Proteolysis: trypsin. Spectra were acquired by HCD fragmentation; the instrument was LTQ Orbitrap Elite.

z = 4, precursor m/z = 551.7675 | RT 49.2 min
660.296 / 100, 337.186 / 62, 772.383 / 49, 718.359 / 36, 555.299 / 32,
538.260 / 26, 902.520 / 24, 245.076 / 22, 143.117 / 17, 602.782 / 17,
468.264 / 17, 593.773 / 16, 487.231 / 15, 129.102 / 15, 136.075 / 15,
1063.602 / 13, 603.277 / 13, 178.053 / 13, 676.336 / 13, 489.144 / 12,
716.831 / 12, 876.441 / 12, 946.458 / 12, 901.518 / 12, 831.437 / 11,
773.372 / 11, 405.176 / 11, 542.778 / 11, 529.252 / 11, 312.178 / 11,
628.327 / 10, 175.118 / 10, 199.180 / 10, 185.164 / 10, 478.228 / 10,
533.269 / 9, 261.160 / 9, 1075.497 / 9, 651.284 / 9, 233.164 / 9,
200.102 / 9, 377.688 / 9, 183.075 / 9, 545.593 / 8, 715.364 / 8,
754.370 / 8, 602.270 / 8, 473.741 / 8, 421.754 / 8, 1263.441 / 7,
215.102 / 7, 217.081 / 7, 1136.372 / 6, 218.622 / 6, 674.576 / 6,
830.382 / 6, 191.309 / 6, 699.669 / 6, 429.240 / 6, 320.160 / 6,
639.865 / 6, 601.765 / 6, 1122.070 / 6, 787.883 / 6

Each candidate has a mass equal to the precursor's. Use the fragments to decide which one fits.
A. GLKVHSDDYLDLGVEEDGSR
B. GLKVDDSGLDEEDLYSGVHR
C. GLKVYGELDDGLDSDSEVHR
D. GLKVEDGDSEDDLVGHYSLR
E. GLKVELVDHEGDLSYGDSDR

B

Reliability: high, 99%
Identified fragments: 175.118 -> y1 | 312.178 -> y2 | 468.264 -> y4 | 555.299 -> y5 | 718.359 -> y6 | 831.437 -> y7 | 946.458 -> y8 | 473.741 -> y8(2+) | 1075.497 -> y9 | 538.260 -> y9(2+) | 602.782 -> y10(2+) | 660.296 -> y11(2+) | 716.831 -> y12(2+) | 478.228 -> y12(3+) | 628.327 -> b6 | 715.364 -> b7 | 772.383 -> b8 | 529.252 -> y9-18(2+) | 593.773 -> y10-18(2+) | 651.284 -> y11-18(2+) | 754.370 -> b8-18 | 377.688 -> b8-18(2+) | 143.117 -> a2 | 215.102 -> internal VD | 217.081 -> internal DE-28 | 245.076 -> internal DE | 489.144 -> internal DEED | 136.075 -> imm(Y)